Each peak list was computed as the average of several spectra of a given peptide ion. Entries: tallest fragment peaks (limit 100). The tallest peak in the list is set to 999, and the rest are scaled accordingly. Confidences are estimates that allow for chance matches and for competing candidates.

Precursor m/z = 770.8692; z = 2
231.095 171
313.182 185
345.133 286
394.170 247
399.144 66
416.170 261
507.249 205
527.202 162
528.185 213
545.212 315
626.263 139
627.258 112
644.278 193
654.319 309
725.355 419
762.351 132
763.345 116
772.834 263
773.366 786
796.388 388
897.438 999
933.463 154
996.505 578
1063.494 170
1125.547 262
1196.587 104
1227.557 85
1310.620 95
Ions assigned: [(394.17, "y3"), (507.25, "y4"), (654.32, "y5"), (725.36, "y6"), (796.39, "y7"), (897.44, "y8"), (996.51, "y9"), (1125.55, "y10"), (1196.59, "y11"), (1310.62, "y12"), (231.10, "b2"), (345.13, "b3"), (416.17, "b4"), (545.21, "b5"), (644.28, "b6"), (399.14, "b4-17"), (527.20, "b5-18"), (528.19, "b5-17"), (626.26, "b6-18"), (627.26, "b6-17"), (762.35, "prec-17^2+")]
Putative IDs:
* TENAEVTAAFLC[+57.0215]SK 99%
PTMs: carbamidomethylation on C12; Molecular formula: C65H105N17O24S; Calculated mass: 1539.7239 Da; Share of listed intensity explained: 76%; Order not fixed by the main ion series: T1-E2, C12-K14

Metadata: Sample source (organism): Zea mays. Acquired with CID fragmentation.